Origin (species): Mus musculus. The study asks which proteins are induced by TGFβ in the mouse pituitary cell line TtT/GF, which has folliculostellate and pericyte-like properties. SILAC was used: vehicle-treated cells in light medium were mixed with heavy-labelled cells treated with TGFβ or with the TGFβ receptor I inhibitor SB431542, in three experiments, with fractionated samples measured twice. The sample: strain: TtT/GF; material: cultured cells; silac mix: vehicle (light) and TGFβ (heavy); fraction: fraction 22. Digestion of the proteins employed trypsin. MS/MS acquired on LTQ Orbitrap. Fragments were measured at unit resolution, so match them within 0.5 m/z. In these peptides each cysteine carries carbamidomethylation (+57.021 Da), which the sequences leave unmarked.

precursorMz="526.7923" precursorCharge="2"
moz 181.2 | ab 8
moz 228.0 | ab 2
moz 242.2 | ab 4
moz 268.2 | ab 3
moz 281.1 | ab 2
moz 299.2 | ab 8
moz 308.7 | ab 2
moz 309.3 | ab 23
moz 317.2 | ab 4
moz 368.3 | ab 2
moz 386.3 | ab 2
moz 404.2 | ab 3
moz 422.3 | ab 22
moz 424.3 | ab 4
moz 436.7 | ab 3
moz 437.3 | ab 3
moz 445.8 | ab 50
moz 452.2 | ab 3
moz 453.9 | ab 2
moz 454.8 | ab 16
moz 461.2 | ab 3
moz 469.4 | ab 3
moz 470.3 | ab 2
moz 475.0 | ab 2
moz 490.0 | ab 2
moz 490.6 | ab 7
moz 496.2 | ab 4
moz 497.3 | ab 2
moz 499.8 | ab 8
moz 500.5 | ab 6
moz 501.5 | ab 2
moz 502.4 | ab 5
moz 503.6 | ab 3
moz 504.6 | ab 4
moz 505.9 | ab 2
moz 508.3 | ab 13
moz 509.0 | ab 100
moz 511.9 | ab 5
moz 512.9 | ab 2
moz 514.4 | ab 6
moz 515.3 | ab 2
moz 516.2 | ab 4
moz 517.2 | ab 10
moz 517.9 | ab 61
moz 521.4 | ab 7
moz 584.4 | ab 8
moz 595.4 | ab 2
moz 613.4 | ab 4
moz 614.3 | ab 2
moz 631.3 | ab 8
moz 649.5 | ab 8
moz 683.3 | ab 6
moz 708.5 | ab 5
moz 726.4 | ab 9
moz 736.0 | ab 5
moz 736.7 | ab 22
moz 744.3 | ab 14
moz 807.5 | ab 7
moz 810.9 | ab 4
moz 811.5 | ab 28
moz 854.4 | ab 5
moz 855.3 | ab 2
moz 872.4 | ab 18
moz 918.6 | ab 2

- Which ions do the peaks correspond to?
  181.2 y(1) +R(+6.02), 309.3 y(2) +Q, 422.3 y(3) +L, 521.4 y(4) +V, 649.5 y(5) +Q, 736.7 y(6) +S, 807.5 y(7) +A, 454.8 y(8)++ +T, 317.2 b(4), 631.3 b(7) +SQV, 744.3 b(8) +L, 872.4 b(9) +Q, 445.8 y(8)-H2O++, 299.2 b(4)-H2O, 613.4 b(7)-H2O, 726.4 b(8)-H2O, 854.4 b(9)-H2O, 517.9 precursor-H2O++

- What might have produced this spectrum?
  GSTASQVLQR(+6.02)
Estimated probability: 99%
Could also be: none

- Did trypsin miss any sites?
  No.

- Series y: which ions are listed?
  y1, y2, y3, y4, y5, y6, y7 and y8.

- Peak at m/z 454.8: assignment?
  It is y(8)++ at m/z 454.8: the last 8 residues (TASQVLQR), charge 2+.